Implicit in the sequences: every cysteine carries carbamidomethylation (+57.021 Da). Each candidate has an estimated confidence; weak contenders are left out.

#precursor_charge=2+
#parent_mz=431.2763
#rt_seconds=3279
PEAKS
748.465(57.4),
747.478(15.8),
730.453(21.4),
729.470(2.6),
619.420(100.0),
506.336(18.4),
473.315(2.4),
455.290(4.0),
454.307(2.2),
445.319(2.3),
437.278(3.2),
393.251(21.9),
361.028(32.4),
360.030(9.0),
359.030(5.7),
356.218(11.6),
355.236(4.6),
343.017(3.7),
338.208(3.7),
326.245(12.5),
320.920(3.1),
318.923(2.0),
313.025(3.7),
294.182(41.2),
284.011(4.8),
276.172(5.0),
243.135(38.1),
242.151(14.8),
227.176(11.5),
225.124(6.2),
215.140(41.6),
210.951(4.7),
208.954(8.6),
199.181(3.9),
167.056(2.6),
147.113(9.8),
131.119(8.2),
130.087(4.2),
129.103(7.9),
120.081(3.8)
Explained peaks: [(120.081, "F immonium"), (129.103, "y1-H2O"), (130.087, "y1-NH3"), (147.113, "y1"), (199.181, "internal LL-CO"), (215.140, "a2"), (225.124, "b2-H2O"), (227.176, "internal LL"), (243.135, "b2"), (276.172, "y2-H2O"), (294.182, "y2"), (326.245, "internal LLV"), (338.208, "b3-H2O"), (356.218, "b3"), (393.251, "y3"), (455.290, "internal Q(deam)LLV"), (473.315, "internal LLVF"), (506.336, "y4"), (619.420, "y5"), (748.465, "y6")]
ID: IQ(deam)LLVFK
Posterior probability: 90%
Could also be: IQLLVFK with an M+1 precursor (confidence 10%)
Either deamidation, or the instrument picked a heavier isotope.
Chemical formula: C43H72N8O10
Precursor mass error: +1.1 ppm
Protein: Eukaryotic translation initiation factor 3 subunit L (EIF3L, Q9Y262)
Residues: 488-494
Organism: Homo sapiens
Residues the ladder does not order: none

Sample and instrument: organism=Homo sapiens. enzyme=trypsin. Which fragmentation method? HCD.